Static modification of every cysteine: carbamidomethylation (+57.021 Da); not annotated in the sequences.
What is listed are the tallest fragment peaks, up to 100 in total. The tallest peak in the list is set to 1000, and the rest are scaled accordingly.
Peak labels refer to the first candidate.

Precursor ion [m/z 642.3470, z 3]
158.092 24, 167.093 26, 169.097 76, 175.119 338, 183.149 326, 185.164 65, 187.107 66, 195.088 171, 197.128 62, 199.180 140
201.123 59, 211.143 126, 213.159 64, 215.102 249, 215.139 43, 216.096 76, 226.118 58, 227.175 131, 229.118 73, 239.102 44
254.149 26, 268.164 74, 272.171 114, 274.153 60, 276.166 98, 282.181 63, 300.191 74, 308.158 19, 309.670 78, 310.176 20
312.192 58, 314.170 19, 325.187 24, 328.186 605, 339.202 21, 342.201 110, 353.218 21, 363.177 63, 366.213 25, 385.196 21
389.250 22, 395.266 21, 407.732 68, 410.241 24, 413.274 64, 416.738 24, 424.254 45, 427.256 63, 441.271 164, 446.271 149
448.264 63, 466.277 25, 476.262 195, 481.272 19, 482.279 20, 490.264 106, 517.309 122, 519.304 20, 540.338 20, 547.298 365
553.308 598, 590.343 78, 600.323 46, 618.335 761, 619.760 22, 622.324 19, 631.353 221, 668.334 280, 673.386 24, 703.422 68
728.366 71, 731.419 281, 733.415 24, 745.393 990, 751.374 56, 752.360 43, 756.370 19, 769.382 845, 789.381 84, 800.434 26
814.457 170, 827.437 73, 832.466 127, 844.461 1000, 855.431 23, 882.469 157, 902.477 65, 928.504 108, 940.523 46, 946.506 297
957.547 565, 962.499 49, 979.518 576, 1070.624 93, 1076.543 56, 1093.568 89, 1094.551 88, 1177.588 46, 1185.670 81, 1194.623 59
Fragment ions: {"175.12": "y_1", "517.31": "y_5", "832.47": "y_8", "416.74": "y_8^2+", "946.51": "y_9", "547.30": "y_16^3+", "769.38": "b_7", "385.20": "b_7^2+", "882.47": "b_8", "979.52": "b_9", "490.26": "b_9^2+", "1093.57": "b_10", "158.09": "y_1-NH3", "814.46": "y_8-H2O", "407.73": "y_8-H2O^2+", "928.50": "y_9-H2O", "751.37": "b_7-H2O", "752.36": "b_7-NH3", "962.50": "b_9-NH3", "1076.54": "b_10-NH3", "325.19": "internal LPN"}
Leading candidate: REGEPLSLPNPFATAGLR
Conf.: 80%
Neutral mass: 1924.019 Da

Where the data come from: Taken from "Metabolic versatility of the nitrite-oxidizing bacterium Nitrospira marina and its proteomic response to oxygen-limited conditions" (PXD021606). The analysed material came from Nitrospira marina Nb-295. Conditions of this sample: strain: Nb-295; material: cells. The proteins were cleaved with trypsin. Which instrument? Q Exactive.